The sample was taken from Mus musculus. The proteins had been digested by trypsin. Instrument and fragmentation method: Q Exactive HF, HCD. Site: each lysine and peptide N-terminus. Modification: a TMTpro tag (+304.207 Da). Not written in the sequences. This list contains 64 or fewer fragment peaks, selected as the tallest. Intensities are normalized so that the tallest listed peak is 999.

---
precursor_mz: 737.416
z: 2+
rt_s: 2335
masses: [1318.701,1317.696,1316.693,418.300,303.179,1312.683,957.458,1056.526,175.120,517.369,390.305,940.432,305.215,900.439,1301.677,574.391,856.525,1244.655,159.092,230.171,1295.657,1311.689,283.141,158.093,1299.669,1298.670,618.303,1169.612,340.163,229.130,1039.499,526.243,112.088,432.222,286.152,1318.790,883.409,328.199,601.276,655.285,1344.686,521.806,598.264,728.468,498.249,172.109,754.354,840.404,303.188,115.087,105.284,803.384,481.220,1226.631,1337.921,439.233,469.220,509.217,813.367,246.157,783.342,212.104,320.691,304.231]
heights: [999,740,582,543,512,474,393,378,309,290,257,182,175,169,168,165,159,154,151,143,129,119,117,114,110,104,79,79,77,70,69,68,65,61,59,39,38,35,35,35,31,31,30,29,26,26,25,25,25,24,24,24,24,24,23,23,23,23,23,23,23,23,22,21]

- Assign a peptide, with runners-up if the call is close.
  LVGPGQWEGAR, probability 0.99

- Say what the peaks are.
  112.088 (immonium R-NH3), 158.093 (y(1)-NH3), 159.092 (immonium W), 175.120 (y(1)), 212.104 (GPG internal), 229.130 (y(2)-NH3), 246.157 (y(2)), 283.141 (PGQ internal), 286.152 (y(3)-NH3), 303.179 (y(3)), 305.215 (intact tag), 340.163 (GPGQ internal), 390.305 (a(1)), 418.300 (b(1)), 432.222 (y(4)), 469.220 (PGQW internal), 517.369 (b(2)), 574.391 (b(3)), 598.264 (PGQWE internal), 601.276 (y(5)-NH3), 618.303 (y(5)), 655.285 (PGQWEG internal), 728.468 (b(5)), 803.384 (y(7)), 856.525 (b(6)), 883.409 (y(8)-NH3), 900.439 (y(8)), 940.432 (y(9)-NH3), 957.458 (y(9)), 1039.499 (y(10)-NH3), 1056.526 (y(10))